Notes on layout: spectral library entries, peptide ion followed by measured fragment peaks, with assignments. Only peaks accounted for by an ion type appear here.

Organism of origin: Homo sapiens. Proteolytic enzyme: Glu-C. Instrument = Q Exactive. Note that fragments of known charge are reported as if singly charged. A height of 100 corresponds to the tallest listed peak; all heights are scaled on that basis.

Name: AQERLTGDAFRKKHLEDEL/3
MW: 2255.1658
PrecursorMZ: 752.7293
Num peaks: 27
243.134 3 y2-H2O
245.076 2 int(ED)
251.150 1 int(HL)
755.354 3 y6
871.427 14 b8
1245.633 2 b11
1367.738 1 y11-H2O
1373.728 3 b12
1385.752 10 y11
1483.806 3 b13-H2O
1501.823 11 b13
1610.886 1 a14
1620.869 6 b14-H2O
1638.881 5 b14
1723.972 7 a15
1733.949 1 b15-H2O
1751.966 10 b15
1853.017 2 a16
1862.997 4 b16-H2O
1881.006 18 b16
1968.039 1 a17
1978.020 6 b17-H2O
1996.034 33 b17
2097.079 5 a18
2107.064 9 b18-H2O
2125.076 37 b18
2256.171 100 precursor
Confidence in the match: secure, 99%